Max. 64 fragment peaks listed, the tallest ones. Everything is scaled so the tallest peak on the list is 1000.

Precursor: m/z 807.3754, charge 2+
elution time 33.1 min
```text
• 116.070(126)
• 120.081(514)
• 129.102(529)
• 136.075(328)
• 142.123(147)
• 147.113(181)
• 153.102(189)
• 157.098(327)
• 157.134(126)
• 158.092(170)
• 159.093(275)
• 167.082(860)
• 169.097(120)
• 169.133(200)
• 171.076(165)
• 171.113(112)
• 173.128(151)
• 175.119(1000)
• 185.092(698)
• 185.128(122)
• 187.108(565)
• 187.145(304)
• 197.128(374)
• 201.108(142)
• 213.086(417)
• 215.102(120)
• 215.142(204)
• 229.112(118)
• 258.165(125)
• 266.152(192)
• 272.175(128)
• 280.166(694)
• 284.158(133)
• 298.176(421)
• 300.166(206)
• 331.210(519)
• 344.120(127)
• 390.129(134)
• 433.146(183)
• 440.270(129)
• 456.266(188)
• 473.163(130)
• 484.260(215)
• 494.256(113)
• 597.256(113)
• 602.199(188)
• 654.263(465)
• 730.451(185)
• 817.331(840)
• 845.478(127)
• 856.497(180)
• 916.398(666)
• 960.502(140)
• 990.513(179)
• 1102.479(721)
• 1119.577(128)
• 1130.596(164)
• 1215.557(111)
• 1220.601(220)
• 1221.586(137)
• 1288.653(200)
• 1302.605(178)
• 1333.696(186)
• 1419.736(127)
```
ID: DVPSLWVYGFC[Carbamidomethyl]DR (prob. 99%)
PTMs: carbamidomethylation on C11; Chemical formula: C74H104N18O21S; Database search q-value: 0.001; Protein match: Beta-crystallin B1 (Crybb1, Q9WVJ5); Protein positions: 168-180; Cleavage: one end was not made by the enzyme; Order not fixed by the main ion series: D1-V2, F10-D12
Explained peaks: 120.08 immonium F; 136.08 immonium Y; 158.09 y1-NH3; 159.09 immonium W; 175.12 y1; 187.11 a2; 215.10 b2; 280.17 int PSL-H2O; 284.16 a3; 298.18 int PSL; 433.15 y3-NH3; 494.26 b5-H2O; 597.26 y4; 654.26 y5; 817.33 y6; 916.40 y7; 960.50 b8; 1102.48 y8; 1215.56 y9; 1302.61 y10

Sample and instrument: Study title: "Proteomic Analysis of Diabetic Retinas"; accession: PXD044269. The sample derives from Mus musculus. Conditions of this sample: strain: C57BL/6J; material: retina; extract: global proteome (no glycan enrichment). The protease here was trypsin. Instrument used: LTQ Orbitrap Velos. Fragmentation used: HCD.